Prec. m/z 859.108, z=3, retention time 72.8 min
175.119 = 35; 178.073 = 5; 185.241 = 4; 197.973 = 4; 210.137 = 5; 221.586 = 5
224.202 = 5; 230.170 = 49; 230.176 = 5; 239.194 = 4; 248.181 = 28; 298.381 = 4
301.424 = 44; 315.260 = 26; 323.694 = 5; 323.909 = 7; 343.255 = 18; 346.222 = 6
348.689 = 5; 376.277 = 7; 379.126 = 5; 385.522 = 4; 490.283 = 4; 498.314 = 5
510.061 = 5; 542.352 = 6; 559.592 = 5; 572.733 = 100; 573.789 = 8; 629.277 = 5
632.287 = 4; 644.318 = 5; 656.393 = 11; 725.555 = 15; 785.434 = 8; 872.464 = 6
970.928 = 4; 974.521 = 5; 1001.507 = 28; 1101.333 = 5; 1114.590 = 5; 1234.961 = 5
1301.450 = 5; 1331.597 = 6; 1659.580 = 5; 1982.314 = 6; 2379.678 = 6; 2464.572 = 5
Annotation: 175.119 y1, 230.170 whole tag, 315.260 a1, 323.694 y5(2+), 343.255 b1, 498.314 y4-NH3, 542.352 b3, 573.789 y10(2+), 656.393 b4, 785.434 b5, 872.464 b6, 1001.507 b7, 1114.590 b8, 1331.597 y12-NH3
What it could be:
  [+229.1629]-IAQNESELISDEAQGDMALRR (99%)
Modified residues: a TMT 6/10/11-plex tag on the N-terminus; Cleavages seen: 10 of 20; Observed mass: 2574.302 Da

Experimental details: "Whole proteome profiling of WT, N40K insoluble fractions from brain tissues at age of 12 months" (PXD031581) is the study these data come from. Species sampled: Mus musculus. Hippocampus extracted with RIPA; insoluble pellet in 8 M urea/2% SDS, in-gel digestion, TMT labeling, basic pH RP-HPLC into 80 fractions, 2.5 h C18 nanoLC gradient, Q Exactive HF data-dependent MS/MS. Conditions of this sample: run type: fraction series; material: hippocampus; time: 12 months of age; extract: RIPA-insoluble fraction (8 M urea, 2% SDS); tmt mix: wild type and N40K transgenic; fraction: 25. Protein digestion was performed with trypsin. Spectra were acquired by HCD fragmentation; the instrument was Q Exactive HF.